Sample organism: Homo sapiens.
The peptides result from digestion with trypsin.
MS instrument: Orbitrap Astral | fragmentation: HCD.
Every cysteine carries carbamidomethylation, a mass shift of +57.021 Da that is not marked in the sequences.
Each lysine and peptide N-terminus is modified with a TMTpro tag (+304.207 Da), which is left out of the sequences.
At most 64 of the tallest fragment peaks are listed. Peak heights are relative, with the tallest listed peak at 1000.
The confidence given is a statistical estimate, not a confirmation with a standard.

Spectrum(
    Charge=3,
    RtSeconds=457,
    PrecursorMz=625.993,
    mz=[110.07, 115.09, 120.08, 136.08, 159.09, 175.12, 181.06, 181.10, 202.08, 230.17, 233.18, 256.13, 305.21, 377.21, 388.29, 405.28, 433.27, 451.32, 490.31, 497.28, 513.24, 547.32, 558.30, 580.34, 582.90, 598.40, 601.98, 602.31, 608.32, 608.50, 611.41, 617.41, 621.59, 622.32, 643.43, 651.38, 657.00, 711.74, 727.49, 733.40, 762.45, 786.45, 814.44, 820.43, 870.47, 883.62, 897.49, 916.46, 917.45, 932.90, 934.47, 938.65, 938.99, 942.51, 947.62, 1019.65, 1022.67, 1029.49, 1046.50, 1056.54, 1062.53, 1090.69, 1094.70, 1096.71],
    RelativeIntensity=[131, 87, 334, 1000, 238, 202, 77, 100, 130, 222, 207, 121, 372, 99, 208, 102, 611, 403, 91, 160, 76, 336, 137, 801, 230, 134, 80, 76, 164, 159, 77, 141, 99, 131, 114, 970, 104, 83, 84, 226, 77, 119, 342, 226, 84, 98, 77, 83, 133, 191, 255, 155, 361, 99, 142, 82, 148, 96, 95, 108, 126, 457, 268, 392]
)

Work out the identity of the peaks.
- y1 +R, 175.12
- y3 +TT, 377.21
- y5 +GL, 547.32
- y6 +W, 733.40
- y7 +S, 820.43
- y8 +N, 934.47
- y9 +Q, 1062.53
- b1 +Q, 433.27
- b2 +F, 580.34
- b3 +A, 651.38
- b4 +Y, 814.44
- b5 +Q, 942.51
- b6 +N, 1056.54
- y8-18, 916.46
- y8-17, 917.45
- a1, 405.28
- a4, 786.45
- int NS, 202.08
- imm. F, 120.08
- imm. Y, 136.08
- imm. W, 159.09
- intact tag, 305.21

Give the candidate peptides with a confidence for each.
QFAYQNSWGLTTR 0.99

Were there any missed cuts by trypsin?
No missed sites.